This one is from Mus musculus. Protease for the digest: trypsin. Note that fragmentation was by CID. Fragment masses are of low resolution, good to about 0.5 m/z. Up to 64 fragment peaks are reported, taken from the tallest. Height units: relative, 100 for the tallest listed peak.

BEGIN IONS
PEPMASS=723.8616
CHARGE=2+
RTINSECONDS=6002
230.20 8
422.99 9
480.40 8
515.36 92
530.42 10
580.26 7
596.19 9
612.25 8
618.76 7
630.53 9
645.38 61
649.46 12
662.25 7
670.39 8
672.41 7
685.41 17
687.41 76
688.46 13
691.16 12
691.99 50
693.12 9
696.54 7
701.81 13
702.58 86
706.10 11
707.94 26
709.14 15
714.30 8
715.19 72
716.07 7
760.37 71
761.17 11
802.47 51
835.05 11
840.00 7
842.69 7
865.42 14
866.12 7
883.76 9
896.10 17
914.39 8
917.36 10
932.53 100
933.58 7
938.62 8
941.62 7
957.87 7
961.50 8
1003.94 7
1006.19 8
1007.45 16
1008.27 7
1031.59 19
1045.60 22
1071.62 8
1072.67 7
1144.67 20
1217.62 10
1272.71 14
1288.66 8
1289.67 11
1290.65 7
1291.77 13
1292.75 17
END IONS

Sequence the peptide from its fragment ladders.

The precursor at m/z 723.8616 with charge 2+ has a neutral mass of 1445.709 Da.

Series: y; read from: C-terminus; start: water plus a proton (19.018):
y ion 515.36: +496.34 = a gap, not read here
y ion 630.53: +115.17 = D
y ion 687.41: +56.88 = G
y ion 802.47: +115.06 = D
y ion 917.36: +114.89 = D
y ion 1031.59: +114.23 = N
How far from the last y ion to MH+? 415.13 = W with the terminal +229.16

b series, read from the N-terminus, starting from a proton (1.007):
b2 530.42: +529.41 = a gap that fits H + Y, or N + W, after taking off the terminal +229.16 (order open)
b3 645.38: +114.96 = D
b4 760.37: +114.99 = D
b6 932.53: +172.16 = a gap that fits A + T, or D + G (order open)
b7 1045.60: +113.07 = L/I
b8 1144.67: +99.07 = V
b9 1272.71: +128.04 = Q
From the last b ion to the whole peptide (MH+ - H2O): 156.00 = R

[+229.1629]-WNDDGDLVQR, calculated mass 1445.710 Da, is the peptide that was matched. The ladders do not distinguish L from I.

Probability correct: 0.99
Peak assignments: 932.53 = b6, 515.36 = y4, 687.41 = y6, 715.19 = prec-H2O(2+), 760.37 = b4, 645.38 = b3, 802.47 = y7, 1045.60 = b7, 1144.67 = b8, 1031.59 = y9, 1272.71 = b9, 688.46 = y6 isotope, 761.17 = b4 isotope, 917.36 = y8, 530.42 = b2, 630.53 = y5, 670.39 = y6-NH3, 914.39 = b6-H2O, 933.58 = b6 isotope